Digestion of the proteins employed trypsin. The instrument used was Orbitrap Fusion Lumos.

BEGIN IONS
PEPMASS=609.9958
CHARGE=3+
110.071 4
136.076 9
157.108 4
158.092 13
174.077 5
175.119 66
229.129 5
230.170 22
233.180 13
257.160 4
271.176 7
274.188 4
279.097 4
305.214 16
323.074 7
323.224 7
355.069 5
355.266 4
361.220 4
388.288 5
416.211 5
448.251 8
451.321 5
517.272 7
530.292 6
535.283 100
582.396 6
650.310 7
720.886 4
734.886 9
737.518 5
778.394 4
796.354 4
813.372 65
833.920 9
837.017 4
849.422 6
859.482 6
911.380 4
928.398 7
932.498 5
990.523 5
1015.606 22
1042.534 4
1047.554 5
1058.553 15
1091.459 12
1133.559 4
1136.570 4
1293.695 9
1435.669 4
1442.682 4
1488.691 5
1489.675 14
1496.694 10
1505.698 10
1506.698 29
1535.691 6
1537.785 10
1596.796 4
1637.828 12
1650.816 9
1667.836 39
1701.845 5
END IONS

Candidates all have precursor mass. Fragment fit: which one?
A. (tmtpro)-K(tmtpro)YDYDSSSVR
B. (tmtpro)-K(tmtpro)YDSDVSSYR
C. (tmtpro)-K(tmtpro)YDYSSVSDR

Choice A, (tmtpro)-K(tmtpro)YDYDSSSVR.

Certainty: high
Peak annotations: imm. Y 136.076, y(1)-H2O 157.108, y(1)-NH3 158.092, y(1) 175.119, y(2)-NH3 257.160, y(2) 274.188, int. YD 279.097, whole tag 305.214, y(3) 361.220, y(4) 448.251, y(5)-H2O 517.272, y(5) 535.283, y(6) 650.310, b(1) 737.518, y(7)-NH3 796.354, y(7) 813.372, y(8)-NH3 911.380, y(8) 928.398, b(3) 1015.606, y(9) 1091.459, b(5) 1293.695